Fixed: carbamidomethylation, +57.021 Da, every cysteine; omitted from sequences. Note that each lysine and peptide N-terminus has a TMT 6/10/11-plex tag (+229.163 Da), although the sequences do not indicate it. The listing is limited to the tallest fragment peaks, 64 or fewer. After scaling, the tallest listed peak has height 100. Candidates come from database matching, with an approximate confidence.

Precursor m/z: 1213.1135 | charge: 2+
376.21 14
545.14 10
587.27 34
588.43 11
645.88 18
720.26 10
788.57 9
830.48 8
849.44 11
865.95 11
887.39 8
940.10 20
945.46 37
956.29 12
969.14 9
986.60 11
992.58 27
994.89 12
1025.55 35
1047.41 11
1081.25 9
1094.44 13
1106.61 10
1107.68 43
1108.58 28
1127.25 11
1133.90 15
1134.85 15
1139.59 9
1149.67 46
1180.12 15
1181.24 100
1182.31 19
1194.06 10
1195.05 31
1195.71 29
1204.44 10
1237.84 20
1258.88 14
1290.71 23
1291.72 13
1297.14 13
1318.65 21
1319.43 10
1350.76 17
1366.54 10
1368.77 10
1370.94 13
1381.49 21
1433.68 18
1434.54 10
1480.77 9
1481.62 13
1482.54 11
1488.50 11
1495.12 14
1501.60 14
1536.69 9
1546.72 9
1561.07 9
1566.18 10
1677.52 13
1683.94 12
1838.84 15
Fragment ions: y1 +K at 376.21; y5 at 992.58; y6 +D at 1107.68; y9 +EED at 1480.77; y13 at 1838.84; b3 +IED at 587.27; b6 +VGS at 830.48; b7 +D at 945.46; b10 +EED at 1318.65; b11 +D at 1433.68; b15^2 at 1025.55; b3 isotope at 588.43; y6 isotope at 1108.58; b11 isotope at 1434.54
Proposed peptides:
1) IEDVGSDEEDDSGKDK | high, 90%
Modifications: only the fixed ones | Bond coverage: 6 of 15 | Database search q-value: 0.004

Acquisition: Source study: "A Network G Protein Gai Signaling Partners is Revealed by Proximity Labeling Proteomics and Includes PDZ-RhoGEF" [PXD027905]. Sample origin: Homo sapiens. Protease used: trypsin. Instrument and fragmentation method: Orbitrap Fusion, CID. Fragments were measured at unit resolution, so match them within 0.5 m/z.